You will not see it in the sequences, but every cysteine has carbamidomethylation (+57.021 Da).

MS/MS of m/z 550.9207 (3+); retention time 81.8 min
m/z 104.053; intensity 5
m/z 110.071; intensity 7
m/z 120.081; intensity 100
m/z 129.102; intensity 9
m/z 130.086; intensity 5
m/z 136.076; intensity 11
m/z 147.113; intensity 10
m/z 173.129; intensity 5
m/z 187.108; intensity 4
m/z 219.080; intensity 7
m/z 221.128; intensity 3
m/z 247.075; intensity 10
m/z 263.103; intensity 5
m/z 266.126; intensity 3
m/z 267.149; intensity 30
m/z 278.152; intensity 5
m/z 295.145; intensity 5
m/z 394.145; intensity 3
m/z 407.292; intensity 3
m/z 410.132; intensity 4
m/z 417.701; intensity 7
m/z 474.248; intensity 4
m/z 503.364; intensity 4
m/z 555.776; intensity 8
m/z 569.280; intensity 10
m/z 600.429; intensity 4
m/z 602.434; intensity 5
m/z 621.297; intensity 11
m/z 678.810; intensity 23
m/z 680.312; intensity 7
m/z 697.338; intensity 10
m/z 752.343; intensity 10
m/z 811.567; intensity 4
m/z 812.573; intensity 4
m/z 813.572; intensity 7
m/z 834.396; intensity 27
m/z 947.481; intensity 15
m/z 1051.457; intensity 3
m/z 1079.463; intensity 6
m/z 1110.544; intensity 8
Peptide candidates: {"FFDMYLHQSGFMK": "secure"}
Mods: none
Molecular formula: C78H107N17O19S2
Calculated mass: 1649.7371 Da
Mass error: +1.9 ppm
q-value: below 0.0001
Identified fragments:
  104.053 imm M
  110.071 imm H
  120.081 imm F
  129.102 y1-H2O
  130.086 y1-NH3
  136.076 imm Y
  147.113 y1
  219.080 int. DM-CO
  247.075 int. DM
  263.103 int. FD
  266.126 int. HQ
  267.149 a2
  278.152 y2
  295.145 b2
  394.145 int. FDM
  417.701 y7++
  474.248 y8++
  555.776 y9++
  569.280 y5
  621.297 y10++
  678.810 y11++
  680.312 y6-NH3
  697.338 y6
  752.343 y12++
  834.396 y7
  947.481 y8
  1110.544 y9

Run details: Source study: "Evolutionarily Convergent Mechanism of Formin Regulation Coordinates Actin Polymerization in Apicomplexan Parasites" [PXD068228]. Taxon: Toxoplasma gondii ME49. Recorded for this sample: strain: ME49; extract: in-gel tryptic digest. Proteins were digested with trypsin. The measurements were made on Orbitrap Eclipse.